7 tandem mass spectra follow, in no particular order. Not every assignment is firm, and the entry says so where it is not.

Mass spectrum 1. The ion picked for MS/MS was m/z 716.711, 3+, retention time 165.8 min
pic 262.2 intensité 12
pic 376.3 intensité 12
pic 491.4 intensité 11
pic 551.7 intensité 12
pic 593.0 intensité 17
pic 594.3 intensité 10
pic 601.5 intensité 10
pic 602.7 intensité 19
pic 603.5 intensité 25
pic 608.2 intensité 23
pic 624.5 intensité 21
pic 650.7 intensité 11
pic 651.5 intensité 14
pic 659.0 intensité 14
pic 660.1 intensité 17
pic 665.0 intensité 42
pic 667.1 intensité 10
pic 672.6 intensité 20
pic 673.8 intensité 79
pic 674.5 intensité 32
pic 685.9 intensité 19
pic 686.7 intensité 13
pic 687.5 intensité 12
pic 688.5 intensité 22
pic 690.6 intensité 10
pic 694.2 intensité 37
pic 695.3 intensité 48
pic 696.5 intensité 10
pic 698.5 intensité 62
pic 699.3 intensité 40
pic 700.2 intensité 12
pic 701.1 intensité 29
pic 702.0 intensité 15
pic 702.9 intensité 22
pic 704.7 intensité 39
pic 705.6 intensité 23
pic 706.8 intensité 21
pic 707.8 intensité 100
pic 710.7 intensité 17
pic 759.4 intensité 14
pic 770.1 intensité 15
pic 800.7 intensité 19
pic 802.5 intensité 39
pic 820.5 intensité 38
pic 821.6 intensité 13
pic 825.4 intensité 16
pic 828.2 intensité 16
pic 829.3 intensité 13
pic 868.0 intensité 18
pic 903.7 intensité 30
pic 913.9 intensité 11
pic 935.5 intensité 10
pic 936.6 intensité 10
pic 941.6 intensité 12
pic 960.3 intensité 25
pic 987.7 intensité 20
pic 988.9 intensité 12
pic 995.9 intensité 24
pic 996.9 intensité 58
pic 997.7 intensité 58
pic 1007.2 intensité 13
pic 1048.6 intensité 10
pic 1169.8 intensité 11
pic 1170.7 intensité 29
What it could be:
1. (+229.16)-LAMQEFMILPVGASSFR + a sodium ion in place of a proton (+21.982 Da) (site open) (tentative)
Fragment matches:
- y6, 624.5
- b9^2+, 665.0
- b4, 673.8
- b10-18^2+, 704.7
- y14^2+, 802.5
- y8, 820.5
- y8 iso1, 821.6
- y15^2+, 868.0
- y16^2+, 903.7
- b16^2+, 987.7

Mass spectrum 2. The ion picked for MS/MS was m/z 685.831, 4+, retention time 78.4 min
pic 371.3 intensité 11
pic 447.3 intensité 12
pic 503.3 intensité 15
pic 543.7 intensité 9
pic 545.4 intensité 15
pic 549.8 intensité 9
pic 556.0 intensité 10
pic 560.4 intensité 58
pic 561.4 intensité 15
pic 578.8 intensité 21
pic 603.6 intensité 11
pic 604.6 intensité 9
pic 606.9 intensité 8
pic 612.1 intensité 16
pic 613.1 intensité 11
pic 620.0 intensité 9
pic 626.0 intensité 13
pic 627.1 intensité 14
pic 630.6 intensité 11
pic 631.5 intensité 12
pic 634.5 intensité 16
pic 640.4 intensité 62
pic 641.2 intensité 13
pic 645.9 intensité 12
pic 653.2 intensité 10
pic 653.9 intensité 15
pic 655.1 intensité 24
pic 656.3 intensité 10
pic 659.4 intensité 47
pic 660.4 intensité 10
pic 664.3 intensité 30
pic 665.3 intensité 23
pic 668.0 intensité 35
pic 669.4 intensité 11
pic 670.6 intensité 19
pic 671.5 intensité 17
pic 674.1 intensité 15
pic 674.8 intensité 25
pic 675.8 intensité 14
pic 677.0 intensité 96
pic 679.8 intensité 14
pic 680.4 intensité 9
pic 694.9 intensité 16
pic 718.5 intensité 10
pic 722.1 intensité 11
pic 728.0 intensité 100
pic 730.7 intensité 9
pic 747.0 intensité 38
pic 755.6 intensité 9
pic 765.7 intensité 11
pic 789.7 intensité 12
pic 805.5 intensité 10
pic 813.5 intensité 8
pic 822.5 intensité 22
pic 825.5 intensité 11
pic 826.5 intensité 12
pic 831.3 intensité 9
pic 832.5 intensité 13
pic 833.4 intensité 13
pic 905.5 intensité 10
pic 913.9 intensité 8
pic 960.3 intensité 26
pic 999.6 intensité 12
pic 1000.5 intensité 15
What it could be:
1. (+229.16)-N(+0.98)NYRNAHSATTWSGQYVGGAEAR (tentative)
2. (+229.16)-NNYRN(+0.98)AHSATTWSGQYVGGAEAR (doubtful)
3. (+229.16)-NN(+0.98)YRNAHSATTWSGQYVGGAEAR (doubtful)
4. (+229.16)-NNYRNAHSATTWSGQ(+0.98)YVGGAEAR (doubtful)
Fragment matches (best match):
- y5, 503.3
- y6, 560.4
- y6 iso1, 561.4
- b15^3+ or y12^2+, 640.4
- y7, 659.4
- y7 iso1, 660.4
- b17^3+, 728.0
- b18^3+, 747.0
- y8, 822.5
- b15^2+, 960.3

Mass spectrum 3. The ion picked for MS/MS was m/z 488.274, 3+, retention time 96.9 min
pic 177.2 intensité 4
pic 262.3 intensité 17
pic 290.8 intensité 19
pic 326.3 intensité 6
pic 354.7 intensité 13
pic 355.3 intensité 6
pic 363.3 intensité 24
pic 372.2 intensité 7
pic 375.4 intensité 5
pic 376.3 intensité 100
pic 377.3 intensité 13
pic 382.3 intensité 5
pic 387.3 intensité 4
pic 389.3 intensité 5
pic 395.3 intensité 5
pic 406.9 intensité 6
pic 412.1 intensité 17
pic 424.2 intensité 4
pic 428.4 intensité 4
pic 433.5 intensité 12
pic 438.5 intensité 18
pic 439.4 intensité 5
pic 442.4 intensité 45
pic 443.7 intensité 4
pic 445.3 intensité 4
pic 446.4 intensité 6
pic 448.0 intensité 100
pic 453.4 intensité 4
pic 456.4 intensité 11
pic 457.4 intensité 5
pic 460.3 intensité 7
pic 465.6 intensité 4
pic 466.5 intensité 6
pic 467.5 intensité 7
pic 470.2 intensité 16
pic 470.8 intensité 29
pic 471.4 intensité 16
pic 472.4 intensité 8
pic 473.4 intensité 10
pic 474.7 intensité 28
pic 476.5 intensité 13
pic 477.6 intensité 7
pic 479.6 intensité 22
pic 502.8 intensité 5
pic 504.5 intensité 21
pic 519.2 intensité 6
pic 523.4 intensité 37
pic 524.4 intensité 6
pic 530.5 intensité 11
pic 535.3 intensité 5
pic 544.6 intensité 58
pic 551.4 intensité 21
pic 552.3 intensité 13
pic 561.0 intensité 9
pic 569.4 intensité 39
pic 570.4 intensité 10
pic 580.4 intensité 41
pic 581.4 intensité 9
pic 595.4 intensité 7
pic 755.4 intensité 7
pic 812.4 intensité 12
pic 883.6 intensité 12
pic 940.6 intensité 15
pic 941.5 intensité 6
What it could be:
1. ENVLIGEGAGFK(+229.16) (confident)
Fragment matches:
- y2^2+, 262.3
- y3^2+, 290.8
- y5^2+, 354.7
- y1, 376.3
- y1 iso1, 377.3
- b8^2+, 406.9
- b9^2+, 442.4
- y7^2+, 448.0
- b4, 456.4
- b4 iso1, 457.4
- b10^2+, 470.8
- y8^2+, 504.5
- y2, 523.4
- y2 iso1, 524.4
- b11-18^2+, 535.3
- b11^2+, 544.6
- b5-18, 551.4
- y9^2+, 561.0
- b5, 569.4
- b5 iso1, 570.4
- y3, 580.4
- y3 iso1, 581.4
- b7, 755.4
- b8, 812.4
- b9, 883.6
- b10, 940.6
- b10 iso1, 941.5

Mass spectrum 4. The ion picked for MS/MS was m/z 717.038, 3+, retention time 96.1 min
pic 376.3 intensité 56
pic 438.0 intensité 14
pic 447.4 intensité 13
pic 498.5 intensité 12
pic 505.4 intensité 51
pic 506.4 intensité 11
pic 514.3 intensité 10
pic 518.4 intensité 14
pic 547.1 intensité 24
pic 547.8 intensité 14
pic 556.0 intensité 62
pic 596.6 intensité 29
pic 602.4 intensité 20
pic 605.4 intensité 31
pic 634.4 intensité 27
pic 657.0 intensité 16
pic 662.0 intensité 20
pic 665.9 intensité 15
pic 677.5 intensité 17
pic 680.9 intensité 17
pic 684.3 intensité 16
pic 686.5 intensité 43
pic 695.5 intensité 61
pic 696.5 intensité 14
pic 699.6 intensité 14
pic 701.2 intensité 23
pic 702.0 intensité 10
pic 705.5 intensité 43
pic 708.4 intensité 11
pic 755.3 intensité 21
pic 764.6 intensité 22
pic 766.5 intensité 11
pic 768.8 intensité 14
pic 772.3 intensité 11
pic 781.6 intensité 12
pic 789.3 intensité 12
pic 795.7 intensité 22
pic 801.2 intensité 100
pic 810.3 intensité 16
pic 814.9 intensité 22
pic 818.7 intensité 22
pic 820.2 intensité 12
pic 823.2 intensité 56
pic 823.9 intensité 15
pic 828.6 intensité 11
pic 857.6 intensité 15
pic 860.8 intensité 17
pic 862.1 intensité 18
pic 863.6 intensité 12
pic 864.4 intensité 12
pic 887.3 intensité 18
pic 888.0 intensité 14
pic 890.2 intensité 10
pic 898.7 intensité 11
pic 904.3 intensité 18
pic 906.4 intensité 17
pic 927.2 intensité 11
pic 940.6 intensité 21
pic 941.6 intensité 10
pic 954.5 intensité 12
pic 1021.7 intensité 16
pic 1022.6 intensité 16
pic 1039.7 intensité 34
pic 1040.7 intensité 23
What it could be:
1. LISLSAQNLVDC(+57.02)SNEEK(+229.16) (confident)
Fragment matches:
- y1, 376.3
- y2, 505.4
- y2 iso1, 506.4
- b5, 514.3
- y7^2+, 556.0
- y8^2+, 605.4
- y3, 634.4
- y9^2+, 662.0
- b7-18, 695.5
- b7-18 iso1, 696.5
- y12^2+, 818.7
- b15^2+, 823.2
- y13^2+, 862.1
- b9, 940.6
- b9 iso1, 941.6
- b10-18, 1021.7
- b10, 1039.7
- b10 iso1, 1040.7

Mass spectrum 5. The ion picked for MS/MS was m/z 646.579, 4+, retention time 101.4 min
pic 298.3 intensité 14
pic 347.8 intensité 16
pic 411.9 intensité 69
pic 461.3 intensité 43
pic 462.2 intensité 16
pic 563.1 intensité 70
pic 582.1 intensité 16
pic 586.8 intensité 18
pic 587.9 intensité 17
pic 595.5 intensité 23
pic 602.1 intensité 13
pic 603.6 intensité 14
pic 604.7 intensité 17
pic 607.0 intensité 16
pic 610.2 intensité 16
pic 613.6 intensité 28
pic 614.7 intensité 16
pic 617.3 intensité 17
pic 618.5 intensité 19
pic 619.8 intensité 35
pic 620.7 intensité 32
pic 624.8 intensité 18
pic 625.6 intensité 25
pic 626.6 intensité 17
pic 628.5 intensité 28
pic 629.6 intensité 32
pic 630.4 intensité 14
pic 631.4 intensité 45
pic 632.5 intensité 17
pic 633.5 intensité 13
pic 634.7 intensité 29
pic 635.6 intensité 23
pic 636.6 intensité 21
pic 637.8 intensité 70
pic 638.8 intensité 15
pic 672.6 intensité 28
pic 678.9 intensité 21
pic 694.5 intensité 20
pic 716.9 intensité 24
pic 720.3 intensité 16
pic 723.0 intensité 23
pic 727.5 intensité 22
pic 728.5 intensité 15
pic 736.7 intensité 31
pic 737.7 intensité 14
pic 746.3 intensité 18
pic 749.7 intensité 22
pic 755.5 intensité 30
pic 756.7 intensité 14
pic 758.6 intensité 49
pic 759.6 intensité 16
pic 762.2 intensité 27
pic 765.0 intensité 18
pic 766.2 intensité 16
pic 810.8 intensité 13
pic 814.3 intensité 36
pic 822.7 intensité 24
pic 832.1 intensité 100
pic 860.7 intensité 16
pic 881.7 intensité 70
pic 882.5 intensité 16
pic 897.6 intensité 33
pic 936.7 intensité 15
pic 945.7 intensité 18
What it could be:
1. (+229.16)-HVEVQVFGDHHGN(+0.98)AVYLFER (fairly confident)
Fragment matches:
- b3^2+, 298.3
- b4^2+, 347.8
- b5^2+, 411.9
- b6^2+, 461.3
- b3, 595.5
- b15^3+, 619.8
- y11^2+, 672.6
- b4, 694.5
- y5, 727.5
- y13^2+, 758.6
- y14^2+, 832.1
- y15^2+, 881.7
- y7, 897.6
- y16^2+, 945.7

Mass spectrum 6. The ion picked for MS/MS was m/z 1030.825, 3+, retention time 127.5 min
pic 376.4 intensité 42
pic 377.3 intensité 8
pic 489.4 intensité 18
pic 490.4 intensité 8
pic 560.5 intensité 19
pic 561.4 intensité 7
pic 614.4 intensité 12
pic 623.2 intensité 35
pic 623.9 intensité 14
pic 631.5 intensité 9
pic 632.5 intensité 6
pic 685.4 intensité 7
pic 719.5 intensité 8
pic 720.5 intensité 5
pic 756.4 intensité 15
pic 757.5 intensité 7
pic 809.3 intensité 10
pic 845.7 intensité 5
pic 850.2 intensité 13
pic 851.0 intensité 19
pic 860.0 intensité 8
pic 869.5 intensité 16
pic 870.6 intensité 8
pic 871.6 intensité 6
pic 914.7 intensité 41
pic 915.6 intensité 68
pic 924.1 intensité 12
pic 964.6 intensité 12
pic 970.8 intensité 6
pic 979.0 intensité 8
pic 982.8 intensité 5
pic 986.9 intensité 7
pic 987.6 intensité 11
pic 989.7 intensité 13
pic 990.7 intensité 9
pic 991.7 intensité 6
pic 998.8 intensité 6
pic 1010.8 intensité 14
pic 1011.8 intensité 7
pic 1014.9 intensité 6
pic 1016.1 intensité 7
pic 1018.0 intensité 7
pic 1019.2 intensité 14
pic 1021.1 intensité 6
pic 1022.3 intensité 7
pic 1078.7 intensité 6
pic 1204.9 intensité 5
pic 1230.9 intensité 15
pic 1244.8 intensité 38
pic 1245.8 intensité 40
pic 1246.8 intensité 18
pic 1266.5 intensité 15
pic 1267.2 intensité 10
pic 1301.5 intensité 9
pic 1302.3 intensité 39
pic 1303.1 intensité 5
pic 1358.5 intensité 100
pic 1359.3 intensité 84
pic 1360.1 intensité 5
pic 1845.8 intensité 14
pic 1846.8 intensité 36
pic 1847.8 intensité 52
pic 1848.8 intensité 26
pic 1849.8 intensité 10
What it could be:
1. (+229.16)-TEQPMM(+15.99)C(+57.02)AYC(+57.02)VTEPSAGSDVAAIK(+229.16) (tentative)
2. (+229.16)-TEQPM(+15.99)MC(+57.02)AYC(+57.02)VTEPSAGSDVAAIK(+229.16) (tentative)
Fragment matches (best match):
- y1, 376.4
- y1 iso1, 377.3
- y2, 489.4
- y2 iso1, 490.4
- y3, 560.5
- y3 iso1, 561.4
- y11^2+, 623.2
- y4, 631.5
- b4, 685.4
- y6, 845.7
- b13^2+, 924.1
- y8, 989.7
- y8 iso1, 990.7
- b15^2+, 1016.1
- b20^2+, 1230.9
- y11, 1244.8
- b21^2+, 1266.5
- b22^2+, 1301.5
- b23^2+, 1358.5
- b13, 1846.8

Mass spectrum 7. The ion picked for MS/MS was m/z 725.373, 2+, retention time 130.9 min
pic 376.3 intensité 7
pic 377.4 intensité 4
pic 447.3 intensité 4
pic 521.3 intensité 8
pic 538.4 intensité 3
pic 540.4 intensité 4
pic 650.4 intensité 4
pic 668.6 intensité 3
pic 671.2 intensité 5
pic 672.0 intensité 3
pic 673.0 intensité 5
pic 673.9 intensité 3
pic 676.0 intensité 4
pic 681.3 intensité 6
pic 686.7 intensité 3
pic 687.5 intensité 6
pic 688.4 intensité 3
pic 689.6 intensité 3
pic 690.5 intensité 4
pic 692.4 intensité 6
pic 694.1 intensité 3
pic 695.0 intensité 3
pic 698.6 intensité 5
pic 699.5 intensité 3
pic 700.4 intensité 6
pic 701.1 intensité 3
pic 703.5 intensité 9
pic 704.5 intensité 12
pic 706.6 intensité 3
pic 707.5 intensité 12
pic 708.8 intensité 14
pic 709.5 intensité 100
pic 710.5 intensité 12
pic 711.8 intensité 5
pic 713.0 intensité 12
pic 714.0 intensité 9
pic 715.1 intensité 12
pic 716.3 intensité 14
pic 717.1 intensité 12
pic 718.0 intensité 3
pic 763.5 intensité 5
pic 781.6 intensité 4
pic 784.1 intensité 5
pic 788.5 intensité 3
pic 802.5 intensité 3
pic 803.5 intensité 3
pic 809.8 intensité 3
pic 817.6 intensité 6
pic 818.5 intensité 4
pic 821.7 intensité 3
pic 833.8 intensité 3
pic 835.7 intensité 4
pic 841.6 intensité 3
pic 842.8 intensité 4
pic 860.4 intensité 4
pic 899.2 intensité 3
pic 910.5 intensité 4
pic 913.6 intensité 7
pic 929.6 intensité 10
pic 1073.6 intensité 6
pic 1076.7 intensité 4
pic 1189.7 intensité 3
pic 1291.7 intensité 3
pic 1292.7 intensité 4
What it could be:
1. (+229.16)-FYFLEMNTR (leaning)
Fragment matches:
- b1, 377.4
- y4, 521.3
- b2, 540.4
- y5, 650.4
- b3, 687.5
- b3 iso1, 688.4
- prec-18^2+, 716.3
- y6, 763.5
- y7, 910.5
- b5, 929.6
- y8, 1073.6

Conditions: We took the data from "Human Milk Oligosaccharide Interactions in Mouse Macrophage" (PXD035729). The sample was sourced from Mus musculus. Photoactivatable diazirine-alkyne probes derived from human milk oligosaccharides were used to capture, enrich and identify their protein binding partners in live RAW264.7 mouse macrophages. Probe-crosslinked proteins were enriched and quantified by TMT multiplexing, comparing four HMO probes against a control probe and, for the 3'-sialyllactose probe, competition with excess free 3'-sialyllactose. Recorded for this sample: strain: RAW 264.7; material: macrophage cells; extract: streptavidin enrichment of probe-crosslinked proteins. The peptides come from proteins digested with trypsin. The fragments were produced by CID. Fragment masses are of low resolution, good to about 0.5 m/z.